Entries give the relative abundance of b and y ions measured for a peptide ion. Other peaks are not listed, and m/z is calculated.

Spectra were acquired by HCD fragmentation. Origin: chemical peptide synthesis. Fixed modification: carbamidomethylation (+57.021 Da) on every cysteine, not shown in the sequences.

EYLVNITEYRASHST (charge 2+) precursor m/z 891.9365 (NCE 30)
293.113 <94.4> <b2+>
344.156 <10.5> <y3+>
406.197 <61.8> <b3+>
431.188 <7.9> <y4+>
619.309 <6.5> <b5+>
639.807 <12.1> <y11++>
658.327 <9.9> <y6+>
689.341 <10.3> <y12++>
732.393 <7.0> <b6+>
745.884 <7.6> <y13++>
821.390 <32.2> <y7+>
827.415 <7.5> <y14++>
950.433 <24.8> <y8+>
1051.480 <93.9> <y9+>
1164.564 <29.9> <y10+>
1278.607 <100.0> <y11+>
1377.676 <27.0> <y12+>
1439.717 <8.3> <b12+>

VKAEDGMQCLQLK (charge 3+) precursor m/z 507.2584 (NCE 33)
147.113 <40.4> <y1+>
228.171 <12.4> <b2+>
251.173 <1.5> <y4++>
260.197 <48.9> <y2+>
299.208 <2.9> <b3+>
300.653 <3.9> <b6++>
331.189 <9.3> <y5++>
366.173 <3.1> <b7++>
388.255 <31.3> <y3+>
395.218 <5.3> <y6++>
428.250 <12.6> <b4+>
430.203 <3.3> <b8++>
460.738 <1.4> <y7++>
501.340 <54.3> <y4+>
510.218 <3.2> <b9++>
543.277 <8.6> <b5+>
566.760 <0.5> <b10++>
600.299 <47.6> <b6+>
661.370 <100.0> <y5+>
710.850 <3.0> <y12++>
731.339 <23.5> <b7+>
789.429 <38.9> <y6+>
859.398 <7.2> <b8+>
920.469 <1.4> <y7+>
977.491 <1.5> <y8+>
1019.428 <2.8> <b9+>
1092.518 <1.8> <y9+>
1132.513 <0.7> <b10+>
1260.571 <0.5> <b11+>

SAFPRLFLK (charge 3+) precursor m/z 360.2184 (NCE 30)
147.113 <79.8> <y1+>
159.076 <44.9> <b2+>
260.197 <19.9> <y2+>
306.145 <0.9> <b3+>
338.729 <2.0> <y5++>
387.255 <100.0> <y6++>
407.265 <4.2> <y3+>
460.789 <65.4> <y7++>
496.308 <11.6> <y8++>
520.349 <3.2> <y4+>
672.383 <2.2> <b6+>
676.450 <6.1> <y5+>
773.503 <70.9> <y6+>
819.451 <2.2> <b7+>
920.572 <0.9> <y7+>

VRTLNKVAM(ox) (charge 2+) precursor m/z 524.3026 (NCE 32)
166.053 <74.1> <y1+>
237.090 <100.0> <y2+>
256.177 <7.5> <b2+>
336.159 <7.3> <y3+>
356.727 <6.3> <b6++>
357.224 <4.4> <b3+>
396.718 <3.0> <y7++>
406.261 <46.0> <b7++>
441.780 <45.4> <b8++>
464.254 <4.5> <y4+>
470.309 <12.1> <b4+>
578.297 <4.2> <y5+>
584.352 <31.3> <b5+>
691.381 <1.3> <y6+>
712.446 <69.9> <b6+>
792.428 <6.9> <y7+>
811.515 <57.7> <b7+>
882.552 <24.3> <b8+>

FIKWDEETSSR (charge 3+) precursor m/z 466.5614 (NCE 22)
175.119 <1.4> <y1+>
225.619 <14.9> <y4++>
261.160 <18.1> <b2+>
262.151 <7.4> <y2+>
290.140 <2.7> <y5++>
345.684 <6.3> <b5++>
349.183 <36.8> <y3+>
410.205 <14.1> <b6++>
450.231 <68.9> <y4+>
474.727 <16.6> <b7++>
505.215 <1.2> <y8++>
525.251 <6.9> <b8++>
569.262 <100.0> <y9++>
575.334 <1.2> <b4+>
579.273 <26.3> <y5+>
625.804 <24.5> <y10++>
690.361 <8.4> <b5+>
708.316 <3.5> <y6+>
819.404 <19.8> <b6+>
823.343 <1.1> <y7+>
948.446 <9.8> <b7+>
1009.422 <4.9> <y8+>

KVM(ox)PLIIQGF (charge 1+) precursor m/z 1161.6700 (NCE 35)
166.086 <14.9> <y1+>
228.171 <9.4> <b2+>
351.166 <34.4> <y3+>
375.206 <71.2> <b3+>
464.250 <19.5> <y4+>
472.259 <8.8> <b4+>
585.343 <50.8> <b5+>
698.427 <100.0> <b6+>
787.471 <49.8> <y7+>
811.511 <42.7> <b7+>
939.570 <16.1> <b8+>
996.591 <7.4> <b9+>